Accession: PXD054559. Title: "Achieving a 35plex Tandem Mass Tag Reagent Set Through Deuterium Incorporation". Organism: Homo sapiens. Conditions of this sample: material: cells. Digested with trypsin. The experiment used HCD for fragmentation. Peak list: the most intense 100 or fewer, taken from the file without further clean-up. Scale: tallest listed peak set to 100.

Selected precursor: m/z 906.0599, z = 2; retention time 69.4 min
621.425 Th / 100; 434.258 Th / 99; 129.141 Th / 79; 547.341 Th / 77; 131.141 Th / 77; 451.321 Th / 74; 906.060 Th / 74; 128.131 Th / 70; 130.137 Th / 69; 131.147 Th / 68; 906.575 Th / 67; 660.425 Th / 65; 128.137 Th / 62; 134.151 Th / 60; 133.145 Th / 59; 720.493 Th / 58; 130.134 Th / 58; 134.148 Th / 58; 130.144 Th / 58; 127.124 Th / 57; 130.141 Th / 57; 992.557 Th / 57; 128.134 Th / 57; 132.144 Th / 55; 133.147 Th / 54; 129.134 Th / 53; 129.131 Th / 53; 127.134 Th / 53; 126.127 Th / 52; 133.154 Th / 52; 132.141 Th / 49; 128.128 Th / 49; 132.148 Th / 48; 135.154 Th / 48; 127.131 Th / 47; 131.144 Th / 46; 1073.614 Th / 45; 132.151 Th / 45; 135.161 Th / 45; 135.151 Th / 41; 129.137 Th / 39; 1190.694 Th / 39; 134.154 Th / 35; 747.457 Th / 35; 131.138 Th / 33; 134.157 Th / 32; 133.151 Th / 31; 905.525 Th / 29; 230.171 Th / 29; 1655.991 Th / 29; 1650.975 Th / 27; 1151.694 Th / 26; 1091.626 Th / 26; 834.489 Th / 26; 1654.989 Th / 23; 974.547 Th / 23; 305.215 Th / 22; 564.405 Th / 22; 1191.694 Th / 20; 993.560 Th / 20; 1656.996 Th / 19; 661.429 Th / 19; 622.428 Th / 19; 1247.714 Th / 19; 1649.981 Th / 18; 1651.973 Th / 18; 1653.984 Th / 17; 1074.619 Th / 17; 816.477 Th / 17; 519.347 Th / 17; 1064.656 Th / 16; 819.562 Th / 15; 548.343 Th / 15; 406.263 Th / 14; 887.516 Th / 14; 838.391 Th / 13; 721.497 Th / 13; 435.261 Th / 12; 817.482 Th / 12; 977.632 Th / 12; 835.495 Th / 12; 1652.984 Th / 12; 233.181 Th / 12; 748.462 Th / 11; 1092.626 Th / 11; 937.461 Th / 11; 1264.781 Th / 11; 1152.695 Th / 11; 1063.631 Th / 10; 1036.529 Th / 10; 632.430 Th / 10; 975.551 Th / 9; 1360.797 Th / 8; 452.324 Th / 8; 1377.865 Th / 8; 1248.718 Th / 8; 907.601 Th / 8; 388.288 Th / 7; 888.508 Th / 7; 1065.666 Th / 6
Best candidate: [TMTpro]-EIISSASVVGLK[TMTpro] 0.99
Molecular formula: C69[13C]14H145N15[15N]4O24; Calculated mass: 1810.1061 Da; Precursor mass error: -0.5 ppm; Explained intensity: 90%; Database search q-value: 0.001; From protein: Cullin-associated NEDD8-dissociated protein 1 (CAND1, Q86VP6); Protein's organism: Homo sapiens; Precursor neutral mass: 1810.105 Da
Peak identities:
621.43	y3
434.26	b1
129.14	tag reporter
547.34	b2
131.14	tag reporter
451.32	y1
906.06	p²⁺
128.13	tag reporter
130.14	tag reporter
131.15	tag reporter
660.43	b3
128.14	tag reporter
134.15	tag reporter
133.15	tag reporter
720.49	y4
130.13	tag reporter
134.15	tag reporter
130.14	tag reporter
127.12	tag reporter
130.14	tag reporter
992.56	b7
128.13	tag reporter
132.14	tag reporter
133.15	tag reporter
129.13	tag reporter
129.13	tag reporter
127.13	tag reporter
126.13	tag reporter
133.15	tag reporter
132.14	tag reporter
128.13	tag reporter
132.15	tag reporter
135.15	tag reporter
127.13	tag reporter
131.14	tag reporter
1073.61	b8-H2O
132.15	tag reporter
135.16	tag reporter
135.15	tag reporter
129.14	tag reporter
1190.69	b9
134.15	tag reporter
747.46	b4
131.14	tag reporter
134.16	tag reporter
133.15	tag reporter
1151.69	y9
1091.63	b8
834.49	b5
974.55	b7-H2O
305.22	intact tag
564.41	y2
1191.69	b9 iso1
993.56	b7 iso1
661.43	b3 iso1
622.43	y3 iso1
1247.71	b10
1074.62	b8-H2O iso1
816.48	b5-H2O
519.35	a2
1064.66	y8
819.56	y5
548.34	b2 iso1
406.26	a1
887.52	b6-H2O
721.50	y4 iso1
435.26	b1 iso1
817.48	b5-H2O iso1
977.63	y7
835.50	b5 iso1
748.46	b4 iso1
1092.63	b8 iso1
1264.78	y10
1152.70	y9 iso1
1063.63	a8
632.43	a3
975.55	b7-H2O iso1
1360.80	b11
452.32	y1 iso1
1377.87	y11
1248.72	b10 iso1
1065.67	y8 iso1